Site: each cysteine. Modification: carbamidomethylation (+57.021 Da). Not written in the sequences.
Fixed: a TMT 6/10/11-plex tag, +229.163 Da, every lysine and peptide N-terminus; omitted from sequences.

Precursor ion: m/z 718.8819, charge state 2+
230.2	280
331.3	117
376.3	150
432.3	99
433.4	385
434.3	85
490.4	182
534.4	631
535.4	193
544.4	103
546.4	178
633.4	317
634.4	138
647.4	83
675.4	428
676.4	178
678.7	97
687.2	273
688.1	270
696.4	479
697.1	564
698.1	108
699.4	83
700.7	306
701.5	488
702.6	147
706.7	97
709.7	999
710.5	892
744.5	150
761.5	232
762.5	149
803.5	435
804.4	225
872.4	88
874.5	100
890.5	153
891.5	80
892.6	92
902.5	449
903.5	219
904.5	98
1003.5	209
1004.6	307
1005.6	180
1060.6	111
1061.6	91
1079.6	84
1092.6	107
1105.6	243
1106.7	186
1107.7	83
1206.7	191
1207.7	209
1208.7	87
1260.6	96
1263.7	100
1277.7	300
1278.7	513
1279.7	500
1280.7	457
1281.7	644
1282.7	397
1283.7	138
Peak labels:
- 376.3: y1 +K
- 433.4: y2 +G
- 490.4: y3 +G
- 432.3: y6++ +MNQ
- 1092.6: y9 +TGA
- 1004.6: b8
- 546.4: a4
- 709.7: parent-H2O++
- 434.3: y2 iso1
- 1005.6: b8 iso1
Best match: DTGAMNQGGK 65% or none of these 35%

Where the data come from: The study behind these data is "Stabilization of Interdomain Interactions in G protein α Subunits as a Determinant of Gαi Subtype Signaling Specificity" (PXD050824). Organism of origin: Homo sapiens. Protein digestion was performed with trypsin. Fragmentation: CID; instrument: Orbitrap Fusion. Fragments were measured at unit resolution, so match them within 0.5 m/z.